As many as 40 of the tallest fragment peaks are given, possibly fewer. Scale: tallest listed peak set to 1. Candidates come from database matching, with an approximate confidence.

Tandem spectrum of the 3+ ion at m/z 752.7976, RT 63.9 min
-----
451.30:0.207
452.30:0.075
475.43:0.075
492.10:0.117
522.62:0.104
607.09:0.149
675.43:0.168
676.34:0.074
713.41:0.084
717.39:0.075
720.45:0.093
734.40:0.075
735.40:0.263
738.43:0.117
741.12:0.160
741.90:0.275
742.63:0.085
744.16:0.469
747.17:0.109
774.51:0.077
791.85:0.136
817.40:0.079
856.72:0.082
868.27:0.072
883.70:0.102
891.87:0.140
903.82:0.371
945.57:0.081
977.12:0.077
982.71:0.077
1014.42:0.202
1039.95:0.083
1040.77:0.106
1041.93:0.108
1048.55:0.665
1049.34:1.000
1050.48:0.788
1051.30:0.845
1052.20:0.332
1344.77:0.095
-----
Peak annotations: 903.82: b12++, 741.90: y8++, 451.30: y1, 675.43: b4, 607.09: y5++, 891.87: y11++, 791.85: y9++, 492.10: y3++, 747.17: parent-H2O+++, 883.70: y2, 713.41: y7++, 945.57: b7, 982.71: y3, 774.51: b5, 452.30: y1 isotope, 475.43: b2, 676.34: b4 isotope
Candidates, best first:
1. [+304.2071]-GIAEVGNVTEVK[+304.2071]K[+304.2071] (confident, 99%)
Modifications: a TMTpro tag on the N-terminus, a TMTpro tag on K12 and a TMTpro tag on K13
Chemical formula: C82[13C]21H177N19[15N]6O29
Monoisotopic mass: 2255.3671 Da
Mass error: +1.7 ppm
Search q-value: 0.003

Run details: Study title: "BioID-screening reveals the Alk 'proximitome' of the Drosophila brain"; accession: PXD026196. organism=Drosophila melanogaster. Sample details: material: larval brain; extract: streptavidin pull-down of biotinylated proteins. The enzyme used for digestion was trypsin. Measured on Orbitrap Fusion Lumos (CID). Expect fragment mass errors of up to 0.5 m/z.